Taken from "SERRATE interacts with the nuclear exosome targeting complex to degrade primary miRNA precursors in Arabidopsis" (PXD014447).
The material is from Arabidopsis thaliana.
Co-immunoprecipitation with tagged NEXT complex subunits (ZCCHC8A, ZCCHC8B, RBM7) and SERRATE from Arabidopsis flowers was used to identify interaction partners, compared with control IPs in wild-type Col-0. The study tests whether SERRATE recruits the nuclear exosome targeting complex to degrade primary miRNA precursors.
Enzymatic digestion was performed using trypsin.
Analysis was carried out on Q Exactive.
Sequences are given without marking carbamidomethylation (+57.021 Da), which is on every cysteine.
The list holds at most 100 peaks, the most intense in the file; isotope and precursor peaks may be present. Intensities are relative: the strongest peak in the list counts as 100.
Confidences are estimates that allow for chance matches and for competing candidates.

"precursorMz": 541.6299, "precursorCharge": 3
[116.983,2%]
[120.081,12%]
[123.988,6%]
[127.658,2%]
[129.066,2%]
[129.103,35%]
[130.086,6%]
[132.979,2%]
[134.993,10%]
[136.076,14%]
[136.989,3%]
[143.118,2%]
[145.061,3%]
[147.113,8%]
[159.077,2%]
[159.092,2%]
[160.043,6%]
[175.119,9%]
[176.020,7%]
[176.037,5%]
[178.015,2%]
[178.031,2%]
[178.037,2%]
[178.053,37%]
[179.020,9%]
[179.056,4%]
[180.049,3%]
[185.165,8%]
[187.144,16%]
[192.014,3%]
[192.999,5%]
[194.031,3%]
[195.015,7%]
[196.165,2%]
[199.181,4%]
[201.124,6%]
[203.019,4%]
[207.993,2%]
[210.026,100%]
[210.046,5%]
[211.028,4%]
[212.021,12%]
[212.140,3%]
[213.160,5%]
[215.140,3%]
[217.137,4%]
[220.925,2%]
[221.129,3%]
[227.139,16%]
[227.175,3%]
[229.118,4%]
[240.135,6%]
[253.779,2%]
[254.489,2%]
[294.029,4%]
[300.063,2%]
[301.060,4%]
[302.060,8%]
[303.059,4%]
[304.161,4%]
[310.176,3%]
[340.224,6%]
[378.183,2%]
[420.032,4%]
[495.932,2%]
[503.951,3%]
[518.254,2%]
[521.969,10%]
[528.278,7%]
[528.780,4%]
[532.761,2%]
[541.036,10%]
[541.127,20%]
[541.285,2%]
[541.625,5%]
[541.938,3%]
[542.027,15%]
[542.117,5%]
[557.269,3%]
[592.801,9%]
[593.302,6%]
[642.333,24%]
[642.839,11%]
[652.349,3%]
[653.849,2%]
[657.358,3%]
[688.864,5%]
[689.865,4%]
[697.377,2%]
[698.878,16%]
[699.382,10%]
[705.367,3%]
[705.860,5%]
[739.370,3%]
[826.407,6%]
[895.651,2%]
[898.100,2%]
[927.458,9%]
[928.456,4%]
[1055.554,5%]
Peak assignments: 129.10: y1-H2O | 130.09: y1-NH3 | 136.08: Y immonium | 147.11: y1 | 227.14: b2 | 310.18: y2 | 340.22: b3 | 503.95: y13+++ | 528.28: y9++ | 528.78: y9++ M+1 | 592.80: y10++ | 593.30: y10++ M+1 | 642.33: y11++ | 642.84: y11++ M+1 | 652.35: y5 | 657.36: b12++ | 698.88: y12++ | 699.38: y12++ M+1 | 739.37: y6 | 826.41: y7 | 927.46: y8 | 928.46: y8 M+1 | 1055.55: y9
Suggested sequence: [+42.0106]-ALLVEKTSSGREYK - firm
Mods: acetylation on the N-terminus | Monoisotopic mass: 1621.8675 Da | Explained intensity: 30% | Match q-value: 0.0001 | Observed mass: 1621.868 Da